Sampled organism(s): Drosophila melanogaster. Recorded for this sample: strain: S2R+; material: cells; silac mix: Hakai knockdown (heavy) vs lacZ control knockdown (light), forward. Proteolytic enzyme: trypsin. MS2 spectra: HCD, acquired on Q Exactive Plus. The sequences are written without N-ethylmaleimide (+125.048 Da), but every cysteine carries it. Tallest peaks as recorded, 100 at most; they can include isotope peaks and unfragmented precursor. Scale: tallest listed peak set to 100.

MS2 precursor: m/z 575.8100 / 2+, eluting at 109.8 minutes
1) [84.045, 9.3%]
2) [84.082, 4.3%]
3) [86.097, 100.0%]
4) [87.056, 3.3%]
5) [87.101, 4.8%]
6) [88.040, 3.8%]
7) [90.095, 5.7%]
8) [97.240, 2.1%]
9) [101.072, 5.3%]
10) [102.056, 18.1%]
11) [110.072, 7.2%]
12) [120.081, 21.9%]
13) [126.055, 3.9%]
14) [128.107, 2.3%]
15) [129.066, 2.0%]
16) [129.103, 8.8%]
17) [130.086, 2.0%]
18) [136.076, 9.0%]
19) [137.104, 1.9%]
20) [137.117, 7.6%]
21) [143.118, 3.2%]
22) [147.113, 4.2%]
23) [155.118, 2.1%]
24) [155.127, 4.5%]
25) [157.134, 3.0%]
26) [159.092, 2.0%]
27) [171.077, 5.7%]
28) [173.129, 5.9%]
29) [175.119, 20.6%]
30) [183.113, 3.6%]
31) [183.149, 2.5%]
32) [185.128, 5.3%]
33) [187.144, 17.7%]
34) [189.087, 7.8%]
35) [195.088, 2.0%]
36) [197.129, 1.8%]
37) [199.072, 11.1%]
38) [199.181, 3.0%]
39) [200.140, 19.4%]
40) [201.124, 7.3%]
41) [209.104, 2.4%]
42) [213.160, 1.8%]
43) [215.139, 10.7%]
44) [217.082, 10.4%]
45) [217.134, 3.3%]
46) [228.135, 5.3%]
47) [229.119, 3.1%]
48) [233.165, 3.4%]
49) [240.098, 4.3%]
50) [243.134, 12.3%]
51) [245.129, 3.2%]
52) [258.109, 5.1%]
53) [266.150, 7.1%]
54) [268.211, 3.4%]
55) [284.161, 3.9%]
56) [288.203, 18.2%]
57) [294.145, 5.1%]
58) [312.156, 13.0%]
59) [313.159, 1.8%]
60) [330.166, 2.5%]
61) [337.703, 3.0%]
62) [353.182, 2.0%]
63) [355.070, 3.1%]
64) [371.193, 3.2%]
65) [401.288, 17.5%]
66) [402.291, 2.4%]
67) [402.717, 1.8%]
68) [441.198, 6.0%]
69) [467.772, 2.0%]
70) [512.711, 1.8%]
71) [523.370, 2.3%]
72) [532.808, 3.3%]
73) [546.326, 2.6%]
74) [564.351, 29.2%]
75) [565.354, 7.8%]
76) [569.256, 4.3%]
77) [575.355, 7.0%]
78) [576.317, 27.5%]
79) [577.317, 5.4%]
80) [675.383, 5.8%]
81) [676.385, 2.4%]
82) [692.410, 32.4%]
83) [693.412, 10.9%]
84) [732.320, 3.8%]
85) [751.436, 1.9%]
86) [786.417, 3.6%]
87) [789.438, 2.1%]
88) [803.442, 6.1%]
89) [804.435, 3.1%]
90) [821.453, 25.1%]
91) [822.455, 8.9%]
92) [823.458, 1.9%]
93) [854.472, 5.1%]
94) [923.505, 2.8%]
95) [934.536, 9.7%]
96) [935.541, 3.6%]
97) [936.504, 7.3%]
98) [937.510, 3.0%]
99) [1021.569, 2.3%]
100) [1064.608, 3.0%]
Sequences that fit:
- ESLEQYLLR | near certain
PTMs: none | Formula: C51H83N13O17 | Intensity explained: 62% | Cleavages seen: 8 of 8 | Species: Drosophila melanogaster | Residues the ladder does not order: none
Ions assigned: 175.119 -> y_1 | 288.203 -> y_2 | 401.288 -> y_3 | 564.351 -> y_4 | 692.410 -> y_5 | 821.453 -> y_6 | 934.536 -> y_7 | 467.772 -> y_7^2+ | 1021.569 -> y_8 | 217.082 -> b_2 | 330.166 -> b_3 | 675.383 -> y_5-NH3 | 803.442 -> y_6-H2O | 402.717 -> y_6-NH3^2+ | 199.072 -> b_2-H2O | 312.156 -> b_3-H2O | 441.198 -> b_4-H2O | 569.256 -> b_5-H2O | 732.320 -> b_6-H2O | 102.056 -> a_1 | 189.087 -> a_2 | 173.129 -> int(SL-CO) | 183.113 -> int(SL-H2O) | 201.124 -> int(SL) | 215.139 -> int(LE-CO) | 240.098 -> int(EQ-H2O) | 243.134 -> int(LE) | 258.109 -> int(EQ) | 353.182 -> int(LEQ-H2O) | 371.193 -> int(LEQ) | 84.045 -> imm. E-H2O | 86.097 -> imm. L/I | 101.072 -> imm. Q | 136.076 -> imm. Y | 87.101 -> imm. L/I 13C | 313.159 -> b_3-H2O 13C | 402.291 -> y_3 13C | 565.354 -> y_4 13C | 676.385 -> y_5-NH3 13C | 693.412 -> y_5 13C | 822.455 -> y_6 13C | 823.458 -> y_6 13C2 | 935.541 -> y_7 13C